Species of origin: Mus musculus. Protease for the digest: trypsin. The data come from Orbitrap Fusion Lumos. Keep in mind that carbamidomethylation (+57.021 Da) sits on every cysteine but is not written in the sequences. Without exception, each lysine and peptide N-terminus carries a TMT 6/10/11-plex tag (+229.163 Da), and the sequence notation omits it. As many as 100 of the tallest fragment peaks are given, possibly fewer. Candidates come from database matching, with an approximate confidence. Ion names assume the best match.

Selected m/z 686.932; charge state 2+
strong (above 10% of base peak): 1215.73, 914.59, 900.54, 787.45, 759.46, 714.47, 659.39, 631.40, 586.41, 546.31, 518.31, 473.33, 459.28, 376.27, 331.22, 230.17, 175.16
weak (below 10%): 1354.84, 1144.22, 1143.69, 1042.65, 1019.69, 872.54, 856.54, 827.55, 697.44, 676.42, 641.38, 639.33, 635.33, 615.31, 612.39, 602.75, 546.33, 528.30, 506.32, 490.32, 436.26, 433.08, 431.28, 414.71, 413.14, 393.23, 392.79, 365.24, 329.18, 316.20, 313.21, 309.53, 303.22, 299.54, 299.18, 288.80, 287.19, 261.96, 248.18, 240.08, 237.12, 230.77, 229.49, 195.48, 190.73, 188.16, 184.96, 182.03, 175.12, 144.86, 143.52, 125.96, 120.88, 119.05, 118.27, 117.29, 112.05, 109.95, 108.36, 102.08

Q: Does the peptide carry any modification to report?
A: No, none.

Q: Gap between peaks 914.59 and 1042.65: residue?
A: With a residue mass of 128.06, glutamine (Q) matches the gap of 128.06.

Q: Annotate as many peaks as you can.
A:
376.27	y(1)
473.33	y(2)
586.41	y(3)
714.47	y(4)
827.55	y(5)
914.59	y(6)
1042.65	y(7)
331.22	b(1)
459.28	b(2)
546.31	b(3)
659.39	b(4)
787.45	b(5)
900.54	b(6)
697.44	y(4)-NH3
528.30	b(3)-H2O
641.38	b(4)-H2O
303.22	a(1)
431.28	a(2)
518.31	a(3)
631.40	a(4)
759.46	a(5)
872.54	a(6)
329.18	internal QSL
230.17	whole tag

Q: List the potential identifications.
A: TQSLQLPK (confidence 99%)